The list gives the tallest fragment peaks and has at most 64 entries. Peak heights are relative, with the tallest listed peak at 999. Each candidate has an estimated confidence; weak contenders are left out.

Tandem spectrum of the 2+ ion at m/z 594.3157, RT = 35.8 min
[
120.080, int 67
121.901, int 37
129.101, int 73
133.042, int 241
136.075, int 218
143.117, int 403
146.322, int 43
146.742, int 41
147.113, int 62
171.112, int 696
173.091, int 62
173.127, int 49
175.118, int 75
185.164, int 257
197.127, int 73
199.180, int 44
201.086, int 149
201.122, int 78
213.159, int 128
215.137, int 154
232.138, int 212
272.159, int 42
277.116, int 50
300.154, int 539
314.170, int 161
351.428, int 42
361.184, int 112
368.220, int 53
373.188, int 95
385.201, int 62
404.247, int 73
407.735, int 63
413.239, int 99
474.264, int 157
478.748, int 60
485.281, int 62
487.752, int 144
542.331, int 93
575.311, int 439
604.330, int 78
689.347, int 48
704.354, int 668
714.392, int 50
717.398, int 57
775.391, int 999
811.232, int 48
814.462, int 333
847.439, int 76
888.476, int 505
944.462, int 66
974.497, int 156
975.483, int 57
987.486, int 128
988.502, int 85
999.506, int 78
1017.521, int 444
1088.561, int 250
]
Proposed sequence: VAELAETLEGR
Confidence: 99%
Not ruled out: n/a
Mods: none
Formula: C50H86N14O19
Theoretical neutral mass: 1186.6194 Da
Precursor error: -2.1 ppm
Share of listed intensity explained: 66%
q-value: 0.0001
Taxon: Caenorhabditis elegans
Annotation:
[
120.080, int 67 = ?
121.901, int 37 = ?
129.101, int 73 = ?
133.042, int 241 = ?
136.075, int 218 = ?
143.117, int 403 = a(2)
146.322, int 43 = ?
146.742, int 41 = ?
147.113, int 62 = ?
171.112, int 696 = b(2)
173.091, int 62 = int. AE-CO
173.127, int 49 = ?
175.118, int 75 = y(1)
185.164, int 257 = ?
197.127, int 73 = int. TL-H2O
199.180, int 44 = ?
201.086, int 149 = int. AE
201.122, int 78 = ?
213.159, int 128 = ?
215.137, int 154 = int. TL
232.138, int 212 = y(2)
272.159, int 42 = a(3)
277.116, int 50 = ?
300.154, int 539 = b(3)
314.170, int 161 = int. AEL
351.428, int 42 = ?
361.184, int 112 = y(3)
368.220, int 53 = ?
373.188, int 95 = ?
385.201, int 62 = ?
404.247, int 73 = ?
407.735, int 63 = ?
413.239, int 99 = b(4)
474.264, int 157 = y(4)
478.748, int 60 = ?
485.281, int 62 = ?
487.752, int 144 = ?
542.331, int 93 = ?
575.311, int 439 = y(5)
604.330, int 78 = ?
689.347, int 48 = ?
704.354, int 668 = y(6)
714.392, int 50 = ?
717.398, int 57 = ?
775.391, int 999 = y(7)
811.232, int 48 = ?
814.462, int 333 = ?
847.439, int 76 = ?
888.476, int 505 = y(8)
944.462, int 66 = ?
974.497, int 156 = ?
975.483, int 57 = ?
987.486, int 128 = ?
988.502, int 85 = ?
999.506, int 78 = y(9)-H2O
1017.521, int 444 = y(9)
1088.561, int 250 = y(10)
]

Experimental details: The sample analysed here came from Caenorhabditis elegans. Experimental condition: material: embryos; treatment: heat stress (26 °C); extract: GFP-Trap immunoprecipitation. Proteolytic enzyme: trypsin. Fragmentation was carried out by HCD, with Orbitrap Exploris 480 as the instrument.